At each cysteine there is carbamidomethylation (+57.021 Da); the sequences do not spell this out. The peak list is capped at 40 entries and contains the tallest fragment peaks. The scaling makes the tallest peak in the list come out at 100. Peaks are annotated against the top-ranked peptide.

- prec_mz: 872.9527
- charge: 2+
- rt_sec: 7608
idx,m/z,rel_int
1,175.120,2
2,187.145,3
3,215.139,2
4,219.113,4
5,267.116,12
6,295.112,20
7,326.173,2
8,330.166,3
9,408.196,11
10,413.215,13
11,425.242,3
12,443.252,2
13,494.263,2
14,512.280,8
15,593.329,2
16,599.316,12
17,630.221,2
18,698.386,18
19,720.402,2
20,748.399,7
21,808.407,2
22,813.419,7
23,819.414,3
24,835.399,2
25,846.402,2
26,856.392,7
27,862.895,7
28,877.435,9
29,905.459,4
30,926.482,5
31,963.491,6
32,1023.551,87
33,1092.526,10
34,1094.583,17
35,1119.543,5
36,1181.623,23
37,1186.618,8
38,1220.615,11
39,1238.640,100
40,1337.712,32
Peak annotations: 267.116 a2; 295.112 b2; 326.173 internal PLD; 408.196 b3; 413.215 y3; 425.242 internal PLDV; 512.280 y4; 599.316 y5; 698.386 y6; 813.419 y7; 819.414 b8; 1023.551 y9; 1094.583 y10; 1181.623 y11; 1238.640 y12; 1337.712 y13
Possible identities:
1. YMLVGSAPLDVSVHEK (very strong, 99%)
Molecular formula: C78H125N19O24S | Theoretical neutral mass: 1743.8866 Da | Mass error: +2.5 ppm | Matched intensity: 77% | Backbone bonds with an ion: 12 of 15 | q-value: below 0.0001 | Source protein: Long-chain fatty acid CoA ligase, putative (BN1205_103635, V4YTZ2) | Position in protein: 477-492 | Organism: Toxoplasma gondii | Stretches of unproven order: Y1-M2, H14-K16

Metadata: The study's record names Homo sapiens and Toxoplasma gondii RH. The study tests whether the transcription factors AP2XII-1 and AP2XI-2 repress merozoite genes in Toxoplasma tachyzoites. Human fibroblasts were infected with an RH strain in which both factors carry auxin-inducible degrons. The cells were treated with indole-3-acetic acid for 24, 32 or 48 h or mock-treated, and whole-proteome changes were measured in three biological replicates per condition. Sample details: strain: RH AP2XII-1 mAID / AP2XI-2 mAID; material: infected human foreskin fibroblast cells; genotype: AP2XII-1 and AP2XI-2 conditional double knockdown (auxin-inducible degron); treatment: indole-3-acetic acid (AP2 depletion); time: 48 h; medium: DMEM with 10% fetal bovine serum. enzyme=trypsin. The experiment used Q Exactive HF as its mass spectrometer.